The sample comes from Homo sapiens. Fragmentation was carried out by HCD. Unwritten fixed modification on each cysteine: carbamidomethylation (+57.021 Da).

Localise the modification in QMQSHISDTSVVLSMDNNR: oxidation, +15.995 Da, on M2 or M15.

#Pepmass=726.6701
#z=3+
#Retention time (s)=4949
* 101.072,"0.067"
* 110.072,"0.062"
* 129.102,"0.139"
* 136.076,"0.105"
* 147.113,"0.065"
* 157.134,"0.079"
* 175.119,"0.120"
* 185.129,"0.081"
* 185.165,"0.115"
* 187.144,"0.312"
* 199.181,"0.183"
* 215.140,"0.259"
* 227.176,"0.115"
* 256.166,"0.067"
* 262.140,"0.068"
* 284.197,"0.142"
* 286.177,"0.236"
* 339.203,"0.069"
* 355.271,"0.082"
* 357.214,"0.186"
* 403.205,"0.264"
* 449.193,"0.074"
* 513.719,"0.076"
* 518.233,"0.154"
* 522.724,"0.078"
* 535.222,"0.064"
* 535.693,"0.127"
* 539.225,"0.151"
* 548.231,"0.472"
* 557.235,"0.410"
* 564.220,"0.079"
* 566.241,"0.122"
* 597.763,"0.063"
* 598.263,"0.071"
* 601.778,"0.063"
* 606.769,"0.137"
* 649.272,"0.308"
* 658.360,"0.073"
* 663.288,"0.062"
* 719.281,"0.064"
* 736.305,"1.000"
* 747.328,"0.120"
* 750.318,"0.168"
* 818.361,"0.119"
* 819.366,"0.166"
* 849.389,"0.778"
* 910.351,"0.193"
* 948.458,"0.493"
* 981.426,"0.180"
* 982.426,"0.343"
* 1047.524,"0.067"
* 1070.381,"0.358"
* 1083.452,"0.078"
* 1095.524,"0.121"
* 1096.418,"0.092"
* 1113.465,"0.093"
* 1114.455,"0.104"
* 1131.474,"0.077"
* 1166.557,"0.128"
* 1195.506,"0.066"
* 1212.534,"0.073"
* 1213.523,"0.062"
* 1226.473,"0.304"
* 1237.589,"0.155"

y6 at 736.305, y7 at 849.389 and y8 at 948.458: consistent with M2, not with M15. M2 carries the modification: QM(ox)QSHISDTSVVLSMDNNR.

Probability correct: 0.99
Identified fragments: a1 (101.072), imm H (110.072), y1 (175.119), internal SVV (286.177), y3 (403.205), b9-H2O 2+ (513.719), y4 (518.233), b9 2+ (522.724), b10-H2O 2+ (557.235), b10 2+ (566.241), b11-H2O 2+ (606.769), y5 (649.272), y6-NH3 (719.281), y6 (736.305), y7 (849.389), y8 (948.458), y9 (1047.524), b10-H2O (1113.465), b10-NH3 (1114.455), b10 (1131.474), b11-H2O (1212.534), b11-NH3 (1213.523)